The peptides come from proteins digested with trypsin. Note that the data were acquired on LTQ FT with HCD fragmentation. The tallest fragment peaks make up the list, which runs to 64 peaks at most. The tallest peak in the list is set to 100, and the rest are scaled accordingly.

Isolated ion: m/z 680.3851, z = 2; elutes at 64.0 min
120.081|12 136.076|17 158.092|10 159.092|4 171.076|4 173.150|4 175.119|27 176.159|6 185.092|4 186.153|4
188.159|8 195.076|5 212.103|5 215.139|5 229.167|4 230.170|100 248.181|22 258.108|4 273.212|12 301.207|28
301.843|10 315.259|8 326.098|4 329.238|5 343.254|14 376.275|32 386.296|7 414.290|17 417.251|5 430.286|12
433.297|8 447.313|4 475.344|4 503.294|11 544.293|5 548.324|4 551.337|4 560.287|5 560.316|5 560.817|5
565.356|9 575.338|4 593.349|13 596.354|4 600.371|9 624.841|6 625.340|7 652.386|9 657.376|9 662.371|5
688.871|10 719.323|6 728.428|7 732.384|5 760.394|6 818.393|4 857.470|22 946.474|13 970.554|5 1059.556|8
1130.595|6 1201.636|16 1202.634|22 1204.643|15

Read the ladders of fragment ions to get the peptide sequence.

The 2+ precursor ion, m/z 680.3851, has neutral mass 1358.756 Da.

For the y series, read from the C-terminus and start from water plus a proton (19.018):
y1 175.119: +156.101 = R
y ion 503.294: +328.175 = a gap of unknown composition
y ion 760.394: +257.100 = a gap that could be A + W, or C(+57.02) + P, or E + Q
y ion 946.474: +186.080 = W
y ion 1059.556: +113.082 = L/I
Spacing between the final y ion and MH+: 300.21 = A with the terminal +229.16

Stepping through the b ions from the N-terminus, beginning from a proton (1.007):
b1 301.207: +300.200 = A with the terminal +229.16
b2 414.290: +113.083 = L/I
b3 600.371: +186.081 = W
b4 728.428: +128.057 = Q
b5 857.470: +129.042 = E
b6 970.554: +113.084 = L/I
Gap between the last b ion and the whole peptide (MH+, less water): 371.20 = a gap of unknown composition

b 970.554 plus y 175.119 differs from the neutral mass plus two protons by 215.10 = a gap that could be N + T, or Q + S

From these steps alone: (tmt)-ALWQEL<215.10>R. Read L as L or I.

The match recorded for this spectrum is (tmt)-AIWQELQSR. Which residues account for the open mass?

QS accounts for the 215.10 gap (calc. 215.091).
The whole peptide comes to 1358.751 Da, against 1358.756 measured.

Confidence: 0.99
Assigned peaks:
230.170,tag ion
301.207,b1
175.119,y1
857.470,b5
414.290,b2
946.474,y7
273.212,a1
503.294,y4
158.092,y1-NH3
600.371,b3
1059.556,y8
728.428,b4
386.296,a2
760.394,y6
970.554,b6
159.092,immonium W